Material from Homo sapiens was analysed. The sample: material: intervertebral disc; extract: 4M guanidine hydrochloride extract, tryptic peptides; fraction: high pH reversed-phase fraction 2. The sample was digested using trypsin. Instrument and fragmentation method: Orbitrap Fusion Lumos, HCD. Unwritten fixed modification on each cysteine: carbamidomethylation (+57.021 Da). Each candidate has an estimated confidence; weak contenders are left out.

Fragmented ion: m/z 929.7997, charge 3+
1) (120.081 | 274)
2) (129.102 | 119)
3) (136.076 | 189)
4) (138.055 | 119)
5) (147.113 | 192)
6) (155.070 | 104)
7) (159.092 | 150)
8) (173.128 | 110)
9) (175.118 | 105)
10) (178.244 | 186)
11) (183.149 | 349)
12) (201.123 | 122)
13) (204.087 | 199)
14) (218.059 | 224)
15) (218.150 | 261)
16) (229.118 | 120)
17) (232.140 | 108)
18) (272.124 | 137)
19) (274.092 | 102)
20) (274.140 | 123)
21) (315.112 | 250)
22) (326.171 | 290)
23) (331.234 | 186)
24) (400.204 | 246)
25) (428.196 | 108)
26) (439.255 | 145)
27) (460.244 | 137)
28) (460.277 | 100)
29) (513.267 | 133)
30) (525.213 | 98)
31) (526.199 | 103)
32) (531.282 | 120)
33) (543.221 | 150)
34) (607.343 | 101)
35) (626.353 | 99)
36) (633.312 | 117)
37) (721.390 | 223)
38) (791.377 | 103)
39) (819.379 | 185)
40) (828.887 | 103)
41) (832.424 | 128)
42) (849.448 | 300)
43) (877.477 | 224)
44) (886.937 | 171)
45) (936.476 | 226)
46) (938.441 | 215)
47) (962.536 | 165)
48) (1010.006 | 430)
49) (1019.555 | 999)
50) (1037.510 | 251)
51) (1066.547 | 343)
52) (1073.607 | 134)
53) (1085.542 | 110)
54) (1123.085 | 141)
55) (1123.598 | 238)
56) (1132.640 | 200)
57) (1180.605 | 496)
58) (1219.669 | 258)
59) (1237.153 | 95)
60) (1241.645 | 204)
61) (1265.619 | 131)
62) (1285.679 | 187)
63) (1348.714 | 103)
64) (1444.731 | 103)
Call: CGPIDLLFVLDSSESIGLQNFEIAK + a sodium ion in place of a proton (+21.982 Da) (site open)
Posterior probability: 0.90
Organism: Homo sapiens; Observed mass: 2786.377 Da
Ions assigned:
1) (120.081 | 274) = Imm-F
2) (129.102 | 119) = y1-H2O
3) (136.076 | 189) = n/a
4) (138.055 | 119) = n/a
5) (147.113 | 192) = y1
6) (155.070 | 104) = n/a
7) (159.092 | 150) = n/a
8) (173.128 | 110) = n/a
9) (175.118 | 105) = n/a
10) (178.244 | 186) = n/a
11) (183.149 | 349) = n/a
12) (201.123 | 122) = y2-NH3
13) (204.087 | 199) = n/a
14) (218.059 | 224) = b2
15) (218.150 | 261) = y2
16) (229.118 | 120) = int(ID)
17) (232.140 | 108) = n/a
18) (272.124 | 137) = n/a
19) (274.092 | 102) = n/a
20) (274.140 | 123) = n/a
21) (315.112 | 250) = b3
22) (326.171 | 290) = int(PID)
23) (331.234 | 186) = y3
24) (400.204 | 246) = a4
25) (428.196 | 108) = b4
26) (439.255 | 145) = int(PIDL)
27) (460.244 | 137) = n/a
28) (460.277 | 100) = y4
29) (513.267 | 133) = n/a
30) (525.213 | 98) = b5-H2O
31) (526.199 | 103) = n/a
32) (531.282 | 120) = n/a
33) (543.221 | 150) = b5
34) (607.343 | 101) = y5
35) (626.353 | 99) = n/a
36) (633.312 | 117) = n/a
37) (721.390 | 223) = y6
38) (791.377 | 103) = n/a
39) (819.379 | 185) = n/a
40) (828.887 | 103) = n/a
41) (832.424 | 128) = y7-NH3
42) (849.448 | 300) = y7
43) (877.477 | 224) = n/a
44) (886.937 | 171) = y16++
45) (936.476 | 226) = y17++
46) (938.441 | 215) = n/a
47) (962.536 | 165) = y8
48) (1010.006 | 430) = y18++
49) (1019.555 | 999) = y9
50) (1037.510 | 251) = n/a
51) (1066.547 | 343) = y19++
52) (1073.607 | 134) = n/a
53) (1085.542 | 110) = n/a
54) (1123.085 | 141) = y20++
55) (1123.598 | 238) = n/a
56) (1132.640 | 200) = y10
57) (1180.605 | 496) = y21++
58) (1219.669 | 258) = y11
59) (1237.153 | 95) = y22++
60) (1241.645 | 204) = n/a
61) (1265.619 | 131) = b11
62) (1285.679 | 187) = y23++
63) (1348.714 | 103) = y12
64) (1444.731 | 103) = n/a